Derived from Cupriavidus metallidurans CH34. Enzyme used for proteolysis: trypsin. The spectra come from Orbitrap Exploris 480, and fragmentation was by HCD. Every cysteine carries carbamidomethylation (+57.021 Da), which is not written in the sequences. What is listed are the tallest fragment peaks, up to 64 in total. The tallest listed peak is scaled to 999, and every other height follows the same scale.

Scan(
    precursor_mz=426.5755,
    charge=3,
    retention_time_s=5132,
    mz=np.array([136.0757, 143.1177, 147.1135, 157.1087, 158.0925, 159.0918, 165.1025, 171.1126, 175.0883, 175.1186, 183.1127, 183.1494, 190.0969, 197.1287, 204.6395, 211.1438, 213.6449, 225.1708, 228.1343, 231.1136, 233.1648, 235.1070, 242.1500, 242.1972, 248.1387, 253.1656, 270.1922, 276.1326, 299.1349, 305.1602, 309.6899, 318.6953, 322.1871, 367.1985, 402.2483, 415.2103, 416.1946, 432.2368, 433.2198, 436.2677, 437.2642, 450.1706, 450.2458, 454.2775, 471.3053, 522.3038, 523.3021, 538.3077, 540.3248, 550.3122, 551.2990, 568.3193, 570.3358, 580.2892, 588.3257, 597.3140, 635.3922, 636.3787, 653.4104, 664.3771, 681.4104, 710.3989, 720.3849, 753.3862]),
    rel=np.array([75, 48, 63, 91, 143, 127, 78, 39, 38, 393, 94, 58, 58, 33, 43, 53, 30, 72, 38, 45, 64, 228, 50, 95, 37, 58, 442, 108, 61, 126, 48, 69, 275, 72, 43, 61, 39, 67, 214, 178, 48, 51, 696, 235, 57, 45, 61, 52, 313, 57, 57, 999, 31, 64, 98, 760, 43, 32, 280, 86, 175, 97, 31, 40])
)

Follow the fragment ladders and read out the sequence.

Precursor: m/z 426.5755; charge: 3+; neutral mass: 1276.705 Da.

The y ladder begins at 19.018 (water plus a proton) and is read from the C-terminus:
y1 175.1186: +156.1008 = R
y2 322.1871: +147.0685 = F
y3 450.2458: +128.0587 = Q
y4 597.3140: +147.0682 = F
y5 710.3989: +113.0849 = L/I
Last y -> MH+ (whole peptide): 567.31 = a gap that this step does not resolve

b series read N-terminus first; origin at a proton (1.007):
b2 270.1922: +269.1849 = perhaps L/I + R (order unknown)
b4 454.2775: +184.0853 = perhaps P + S (order unknown)
b5 568.3193: +114.0418 = N
b6 681.4104: +113.0911 = L/I

Partial sequence: [gap 269.1849][gap 184.0853]NLFQFR. Leu and Ile weigh the same, so both are written L.

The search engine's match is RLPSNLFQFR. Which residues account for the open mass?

269.1849 = RL (calculated 269.185)
184.0853 = PS (calculated 184.085)
Whole peptide: calculated 1276.704 Da, measured 1276.705.

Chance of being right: 99%
Peak identities: b5 = 568.3193 | y4 = 597.3140 | y3 = 450.2458 | b2 = 270.1922 | y1 = 175.1186 | a5 = 540.3248 | a6 = 653.4104 | y2 = 322.1871 | b4 = 454.2775 | y3-NH3 = 433.2198 | b4-H2O = 436.2677 | b6 = 681.4104 | y1-NH3 = 158.0925 | y2-NH3 = 305.1602 | int FQ = 276.1326 | y5 = 710.3989 | a2 = 242.1972 | y1-H2O = 157.1087 | b6-NH3 = 664.3771 | y3-H2O = 432.2368 | y4-NH3 = 580.2892 | int PSN = 299.1349 | int LP-CO = 183.1494 | b2-NH3 = 253.1656 | b5-NH3 = 551.2990 | b5-H2O = 550.3122 | int LP = 211.1438 | int NL = 228.1343 | int FQ-CO = 248.1387